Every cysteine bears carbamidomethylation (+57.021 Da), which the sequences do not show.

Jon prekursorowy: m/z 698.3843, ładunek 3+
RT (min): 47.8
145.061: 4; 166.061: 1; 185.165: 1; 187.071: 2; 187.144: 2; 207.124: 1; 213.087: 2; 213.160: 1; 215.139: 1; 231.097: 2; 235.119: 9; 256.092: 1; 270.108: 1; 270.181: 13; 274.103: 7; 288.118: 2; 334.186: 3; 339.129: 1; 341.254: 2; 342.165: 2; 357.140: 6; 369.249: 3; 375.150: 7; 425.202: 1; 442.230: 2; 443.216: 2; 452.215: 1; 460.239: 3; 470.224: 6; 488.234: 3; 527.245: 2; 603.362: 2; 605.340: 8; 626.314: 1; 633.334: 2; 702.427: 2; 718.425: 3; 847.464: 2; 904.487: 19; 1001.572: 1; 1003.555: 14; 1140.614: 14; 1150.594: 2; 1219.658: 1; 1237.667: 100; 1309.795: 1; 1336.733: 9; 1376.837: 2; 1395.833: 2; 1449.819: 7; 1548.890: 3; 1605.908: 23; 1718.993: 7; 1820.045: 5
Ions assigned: 605.340 y_5 | 718.425 y_6 +I | 847.464 y_7 +E | 904.487 y_8 +G | 1003.555 y_9 +V | 1140.614 y_10 +H | 1237.667 y_11 +P | 1336.733 y_12 +V | 1449.819 y_13 +L | 1548.890 y_14 +V | 1605.908 y_15 +G | 1718.993 y_16 +L | 1820.045 y_17 +T | 145.061 b_2 +SG | 274.103 b_3 +E | 375.150 b_4 +T | 488.234 b_5 +L | 1219.658 y_11-H2O | 256.092 b_3-H2O | 357.140 b_4-H2O | 470.224 b_5-H2O | 527.245 b_6-H2O | 626.314 b_7-H2O | 460.239 a_5 | 185.165 internal VL-CO | 187.071 internal GE | 187.144 internal TL-CO | 207.124 internal PH-CO | 213.087 internal ET-H2O | 213.160 internal VL | 215.139 internal TL | 231.097 internal ET | 235.119 internal PH | 270.108 internal GET-H2O | 270.181 internal LGV | 288.118 internal GET | 334.186 internal VPH | 369.249 internal GVLV | 633.334 internal PHVGEI
Ranked matches:
1) SGETLGVLVPHVGEIPVAYR [99%]
Formula: C95H153N25O28 | Stretches of unproven order: S1-G2, P16-R20

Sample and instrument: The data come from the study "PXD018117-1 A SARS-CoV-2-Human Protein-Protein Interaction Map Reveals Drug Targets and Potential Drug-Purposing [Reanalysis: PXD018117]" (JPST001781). Cleavage enzyme: trypsin. Spectra were acquired on Q Exactive Plus.